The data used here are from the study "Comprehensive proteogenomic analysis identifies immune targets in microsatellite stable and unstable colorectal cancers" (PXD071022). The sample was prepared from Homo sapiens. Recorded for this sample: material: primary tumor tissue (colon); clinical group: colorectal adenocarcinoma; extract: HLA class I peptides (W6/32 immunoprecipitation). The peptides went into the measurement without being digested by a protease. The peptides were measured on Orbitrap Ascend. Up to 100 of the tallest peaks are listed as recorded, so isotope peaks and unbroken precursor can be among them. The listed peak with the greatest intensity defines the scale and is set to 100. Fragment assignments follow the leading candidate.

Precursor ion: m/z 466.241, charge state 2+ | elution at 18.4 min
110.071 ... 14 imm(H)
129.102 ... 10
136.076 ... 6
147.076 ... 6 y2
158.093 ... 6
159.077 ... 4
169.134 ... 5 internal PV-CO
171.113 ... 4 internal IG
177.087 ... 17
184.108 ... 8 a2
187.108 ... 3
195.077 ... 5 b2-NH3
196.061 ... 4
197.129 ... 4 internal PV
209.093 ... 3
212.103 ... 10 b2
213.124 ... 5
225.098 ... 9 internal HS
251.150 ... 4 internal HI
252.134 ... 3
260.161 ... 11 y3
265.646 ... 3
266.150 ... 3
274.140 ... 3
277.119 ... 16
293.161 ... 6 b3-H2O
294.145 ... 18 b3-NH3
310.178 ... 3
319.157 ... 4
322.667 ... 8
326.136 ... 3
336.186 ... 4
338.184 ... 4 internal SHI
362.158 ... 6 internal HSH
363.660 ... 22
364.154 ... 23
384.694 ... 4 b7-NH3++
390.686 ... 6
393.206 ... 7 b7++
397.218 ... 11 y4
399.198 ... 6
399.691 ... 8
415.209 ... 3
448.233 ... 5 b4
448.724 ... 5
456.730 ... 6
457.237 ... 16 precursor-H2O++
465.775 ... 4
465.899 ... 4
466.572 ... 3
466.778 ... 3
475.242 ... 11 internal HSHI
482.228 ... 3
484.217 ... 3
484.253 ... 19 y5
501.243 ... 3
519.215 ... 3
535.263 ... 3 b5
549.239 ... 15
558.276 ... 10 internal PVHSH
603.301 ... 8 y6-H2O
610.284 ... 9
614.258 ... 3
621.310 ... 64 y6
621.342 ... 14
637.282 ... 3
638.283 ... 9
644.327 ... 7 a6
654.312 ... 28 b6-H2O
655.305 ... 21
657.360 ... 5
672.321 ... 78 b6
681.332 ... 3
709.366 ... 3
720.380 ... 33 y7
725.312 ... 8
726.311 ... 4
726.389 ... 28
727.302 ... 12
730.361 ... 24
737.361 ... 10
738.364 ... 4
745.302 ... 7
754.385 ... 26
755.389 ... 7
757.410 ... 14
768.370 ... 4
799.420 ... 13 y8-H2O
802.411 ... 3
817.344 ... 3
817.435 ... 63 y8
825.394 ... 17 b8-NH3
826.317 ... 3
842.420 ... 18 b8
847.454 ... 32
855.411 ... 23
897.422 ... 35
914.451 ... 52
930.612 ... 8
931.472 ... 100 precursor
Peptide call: NPVHSHIGA (confidence 0.99)
Calculated mass: 930.4672 Da | Explained intensity: 51% | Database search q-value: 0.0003 | Organism: Homo sapiens | Neutral mass: 930.467 Da